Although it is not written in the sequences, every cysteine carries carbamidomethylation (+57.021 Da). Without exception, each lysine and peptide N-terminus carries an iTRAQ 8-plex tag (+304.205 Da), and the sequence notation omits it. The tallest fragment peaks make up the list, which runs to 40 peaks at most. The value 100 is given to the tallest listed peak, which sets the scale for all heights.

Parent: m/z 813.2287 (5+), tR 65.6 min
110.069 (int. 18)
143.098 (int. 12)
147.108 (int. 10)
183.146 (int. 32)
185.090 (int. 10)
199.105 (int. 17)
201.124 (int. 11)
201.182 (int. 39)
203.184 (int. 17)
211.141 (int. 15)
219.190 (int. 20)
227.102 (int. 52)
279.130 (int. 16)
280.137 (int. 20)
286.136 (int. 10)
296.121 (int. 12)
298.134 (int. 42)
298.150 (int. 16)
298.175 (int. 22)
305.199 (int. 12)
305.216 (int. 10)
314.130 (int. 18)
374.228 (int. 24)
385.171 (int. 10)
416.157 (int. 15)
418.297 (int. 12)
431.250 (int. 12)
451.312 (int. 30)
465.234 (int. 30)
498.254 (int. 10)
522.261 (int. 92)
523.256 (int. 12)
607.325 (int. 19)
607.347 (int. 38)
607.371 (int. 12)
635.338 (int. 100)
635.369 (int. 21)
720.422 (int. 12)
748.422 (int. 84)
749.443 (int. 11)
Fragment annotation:
- y1+ +K, 451.312
- b1+ +C, 465.234
- b2+ +G, 522.261
- b3+ +L, 635.338
- b4+ +L, 748.422
- a3+, 607.347
- internal LP-CO, 183.146
- internal SP, 185.090
- internal LP, 211.141
- internal GEV, 286.136
- internal SPE-H2O, 296.121
- internal PEA, 298.134
- internal SPE, 314.130
- H immonium, 110.069
Putative peptide: CGLLPISPEALSLGEVAYHDYHGILVDEEEK
Confidence: tentative
Other contenders: none close
Neutral mass: 4061.107 Da

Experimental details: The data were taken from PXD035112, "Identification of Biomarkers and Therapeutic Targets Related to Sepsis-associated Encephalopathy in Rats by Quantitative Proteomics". Species: Rattus norvegicus. Recorded for this sample: strain: Sprague-Dawley; material: whole brain tissue; time: 24 h after surgery; mixed groups: cecal ligation and puncture sepsis and sham surgery. The peptides come from proteins digested with trypsin. Run on TripleTOF 5600.